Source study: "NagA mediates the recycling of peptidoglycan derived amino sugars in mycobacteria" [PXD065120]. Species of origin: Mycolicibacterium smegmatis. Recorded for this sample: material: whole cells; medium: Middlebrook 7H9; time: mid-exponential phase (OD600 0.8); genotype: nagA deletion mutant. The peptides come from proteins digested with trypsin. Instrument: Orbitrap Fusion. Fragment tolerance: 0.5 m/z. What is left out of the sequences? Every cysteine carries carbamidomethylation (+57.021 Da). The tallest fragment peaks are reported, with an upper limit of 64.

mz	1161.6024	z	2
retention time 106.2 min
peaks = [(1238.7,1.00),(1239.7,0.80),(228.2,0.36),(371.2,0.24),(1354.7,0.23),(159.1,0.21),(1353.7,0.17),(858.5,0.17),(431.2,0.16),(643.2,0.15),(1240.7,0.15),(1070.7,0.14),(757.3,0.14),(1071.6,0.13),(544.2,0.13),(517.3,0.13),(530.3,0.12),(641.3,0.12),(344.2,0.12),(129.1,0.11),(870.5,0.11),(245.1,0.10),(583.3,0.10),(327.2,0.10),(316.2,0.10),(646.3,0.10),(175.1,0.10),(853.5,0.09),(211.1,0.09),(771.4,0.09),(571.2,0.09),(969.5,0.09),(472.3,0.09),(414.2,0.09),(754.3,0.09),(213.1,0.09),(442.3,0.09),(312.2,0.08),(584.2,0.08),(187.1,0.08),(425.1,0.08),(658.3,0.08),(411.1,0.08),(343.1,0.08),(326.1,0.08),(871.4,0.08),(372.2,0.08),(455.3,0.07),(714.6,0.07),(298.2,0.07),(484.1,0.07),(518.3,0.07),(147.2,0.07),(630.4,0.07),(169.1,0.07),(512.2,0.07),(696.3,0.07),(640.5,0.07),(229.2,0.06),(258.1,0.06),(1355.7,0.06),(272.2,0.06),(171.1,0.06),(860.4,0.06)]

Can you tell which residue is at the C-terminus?
Arginine, i.e. R.

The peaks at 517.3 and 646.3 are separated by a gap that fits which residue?
The two peaks differ by 129.0; this matches glutamate (E), residue mass 129.0.

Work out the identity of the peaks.
175.1 -> y(1) +R; 517.3 -> y(5); 646.3 -> y(6) +E; 858.5 -> y(8) +LV; 1070.7 -> y(10) +PD; 1238.7 -> y(12) +PA; 1353.7 -> y(13) +D; 228.2 -> b(2) +VQ; 327.2 -> b(3) +V; 757.3 -> b(6) +DEW; 870.5 -> b(7) +L; 969.5 -> b(8) +V; 258.1 -> y(2)-H2O; 371.2 -> y(3)-H2O; 211.1 -> b(2)-NH3; 425.1 -> b(4)-NH3; 853.5 -> b(7)-NH3; 414.2 -> a(4); 442.3 -> b(4) or y(4)-H2O; 571.2 -> b(5) or y(11)++; 159.1 -> Imm-W; 871.4 -> b(7) 13C; 1239.7 -> y(12) 13C

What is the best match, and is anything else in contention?
VQVDEWLVDPAPDLVEGALTR
Probability correct: 99%

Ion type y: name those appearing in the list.
y1, y5, y6, y8, y10, y12 and y13.